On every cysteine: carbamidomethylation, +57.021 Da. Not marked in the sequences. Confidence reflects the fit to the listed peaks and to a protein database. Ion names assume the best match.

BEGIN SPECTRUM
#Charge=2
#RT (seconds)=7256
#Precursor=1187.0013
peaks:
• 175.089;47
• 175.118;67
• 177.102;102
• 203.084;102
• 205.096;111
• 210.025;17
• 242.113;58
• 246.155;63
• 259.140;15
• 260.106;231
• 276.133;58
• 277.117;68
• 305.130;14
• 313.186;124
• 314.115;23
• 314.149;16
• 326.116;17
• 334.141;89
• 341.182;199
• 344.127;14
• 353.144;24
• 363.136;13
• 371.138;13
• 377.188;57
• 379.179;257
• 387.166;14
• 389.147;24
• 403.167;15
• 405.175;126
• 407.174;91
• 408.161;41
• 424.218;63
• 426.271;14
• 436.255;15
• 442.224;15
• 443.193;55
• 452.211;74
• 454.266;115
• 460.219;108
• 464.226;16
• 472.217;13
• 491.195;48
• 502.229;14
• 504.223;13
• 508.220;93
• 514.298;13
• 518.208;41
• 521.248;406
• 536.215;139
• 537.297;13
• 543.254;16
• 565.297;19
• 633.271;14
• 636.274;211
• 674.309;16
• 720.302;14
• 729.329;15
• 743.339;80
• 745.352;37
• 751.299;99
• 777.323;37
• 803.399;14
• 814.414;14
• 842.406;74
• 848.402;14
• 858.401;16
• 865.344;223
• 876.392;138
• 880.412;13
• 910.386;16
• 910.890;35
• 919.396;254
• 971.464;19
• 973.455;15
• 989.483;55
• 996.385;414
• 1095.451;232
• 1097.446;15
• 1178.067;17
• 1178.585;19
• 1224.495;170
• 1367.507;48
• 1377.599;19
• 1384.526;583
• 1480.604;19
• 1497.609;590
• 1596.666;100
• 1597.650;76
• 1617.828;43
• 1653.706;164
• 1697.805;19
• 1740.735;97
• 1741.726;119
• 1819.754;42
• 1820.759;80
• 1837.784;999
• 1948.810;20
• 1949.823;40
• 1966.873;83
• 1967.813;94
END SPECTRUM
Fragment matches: y1 175.118, y2 246.155, y4 464.226, y5 521.248, y6 636.274, y7 751.299, y8 865.344, y9 996.385, y10 1095.451, y11 1224.495, y12 1384.526, y13 1497.609, y14 1596.666, y15 1653.706, y16 1740.735, y17 1837.784, y17^2+ 919.396, b2 203.084, b3 260.106, b4 407.174, b5 536.215, b6 633.271, b7 720.302, b8 777.323, b9 876.392, b10 989.483, y5-NH3 504.223, y12-NH3 1367.507, y17-NH3 1820.759, y17-H2O^2+ 910.386, y17-NH3^2+ 910.890, y18-H2O 1948.810, b5-H2O 518.208, b10-H2O 971.464, a2 175.089, a4 379.179, a5 508.220, GF-CO internal 177.102, GF internal 205.096, PSG internal 242.113, AGF internal 276.133, FE internal 277.117, GFE internal 334.141, PSGV internal 341.182, CEV-H2O internal 371.138, CEV internal 389.147, ICE internal 403.167, AGFE internal 405.175, PSGVI internal 454.266, VICE internal 502.229, y16 isotope 1741.726, y18-H2O isotope 1949.823
Possible identities:
1. MAGFEPSGVICEVMNDDGSMAR	high
Calculated monoisotopic mass: 2371.9905 Da
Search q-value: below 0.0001

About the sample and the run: The biological material was derived from Pseudomonas aeruginosa PAO1. Sample conditions: strain: PAO1; material: cell lysate; medium: iron-starvation medium. The protease here was trypsin. MS/MS acquired on Q Exactive.